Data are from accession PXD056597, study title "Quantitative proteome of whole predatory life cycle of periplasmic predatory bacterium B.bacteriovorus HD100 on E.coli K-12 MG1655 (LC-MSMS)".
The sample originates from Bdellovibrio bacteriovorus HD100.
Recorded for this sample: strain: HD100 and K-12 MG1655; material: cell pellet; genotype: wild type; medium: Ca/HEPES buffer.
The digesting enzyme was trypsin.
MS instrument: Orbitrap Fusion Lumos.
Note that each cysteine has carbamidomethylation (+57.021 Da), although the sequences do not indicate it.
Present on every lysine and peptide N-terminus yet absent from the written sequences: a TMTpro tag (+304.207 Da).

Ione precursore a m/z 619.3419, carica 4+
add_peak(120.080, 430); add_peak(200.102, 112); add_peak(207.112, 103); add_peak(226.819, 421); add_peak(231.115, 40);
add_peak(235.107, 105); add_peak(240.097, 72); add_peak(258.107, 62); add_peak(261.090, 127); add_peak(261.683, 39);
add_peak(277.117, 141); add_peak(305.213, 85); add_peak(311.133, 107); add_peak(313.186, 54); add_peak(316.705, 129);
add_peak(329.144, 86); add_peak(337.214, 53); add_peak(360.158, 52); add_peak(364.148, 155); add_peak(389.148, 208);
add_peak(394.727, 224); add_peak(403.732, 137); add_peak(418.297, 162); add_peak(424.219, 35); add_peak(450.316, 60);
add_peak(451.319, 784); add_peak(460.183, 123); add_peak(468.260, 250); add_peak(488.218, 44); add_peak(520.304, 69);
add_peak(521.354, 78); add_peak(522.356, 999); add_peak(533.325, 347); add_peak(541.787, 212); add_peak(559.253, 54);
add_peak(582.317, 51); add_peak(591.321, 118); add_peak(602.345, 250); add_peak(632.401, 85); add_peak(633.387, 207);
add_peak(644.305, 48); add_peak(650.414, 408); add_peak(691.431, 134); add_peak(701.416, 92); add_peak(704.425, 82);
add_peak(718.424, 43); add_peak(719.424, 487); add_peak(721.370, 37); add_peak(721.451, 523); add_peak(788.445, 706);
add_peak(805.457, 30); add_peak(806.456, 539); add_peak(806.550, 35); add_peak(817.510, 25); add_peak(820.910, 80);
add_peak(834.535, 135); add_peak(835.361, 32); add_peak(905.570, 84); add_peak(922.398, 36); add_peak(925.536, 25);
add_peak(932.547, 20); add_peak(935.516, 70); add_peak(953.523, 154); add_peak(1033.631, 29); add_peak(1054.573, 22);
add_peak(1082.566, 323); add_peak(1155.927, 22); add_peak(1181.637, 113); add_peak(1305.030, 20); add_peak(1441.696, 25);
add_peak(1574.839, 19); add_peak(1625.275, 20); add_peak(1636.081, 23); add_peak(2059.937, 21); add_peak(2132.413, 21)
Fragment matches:
mz,ion
451.319,y1
522.356,y2
261.683,y2^2
650.414,y3
721.451,y4
834.535,y5
905.570,y6
1033.631,y7
418.297,b1
533.325,b2
719.424,b4
806.456,b5
953.523,b6
1082.566,b7
1181.637,b8
632.401,y3-H2O
633.387,y3-NH3
704.425,y4-NH3
817.510,y5-NH3
602.345,b3-H2O
701.416,b4-H2O
788.445,b5-H2O
935.516,b6-H2O
691.431,a4
1054.573,a7
200.102,internal-QA
207.112,internal-SF-CO
231.115,internal-VM
235.107,internal-SF
240.097,internal-EQ-H2O
258.107,internal-EQ
261.090,internal-ME
277.117,internal-FE
311.133,internal-EQA-H2O
313.186,internal-QAL
329.144,internal-EQA
360.158,internal-EVM
364.148,internal-SFE
389.148,internal-MEQ
460.183,internal-MEQA
488.218,internal-VMEQ
120.080,imm(F)
305.213,cleaved tag
Best match: IDSVSFEVMEQALAQAK, very high, 99%
Mods: only the fixed ones
Molecular formula: C97[13C]14H182N22[15N]4O34S
Theoretical neutral mass: 2473.3384 Da
Mass error: +0.1 ppm
Cleavages seen: 14 of 16
Protein: Polyribonucleotide nucleotidyltransferase (pnp, Q6MMS2)
Residues: 514-530
Taxon: Bdellovibrio bacteriovorus
Residues whose order the peaks leave open: S3-V4, M9-E10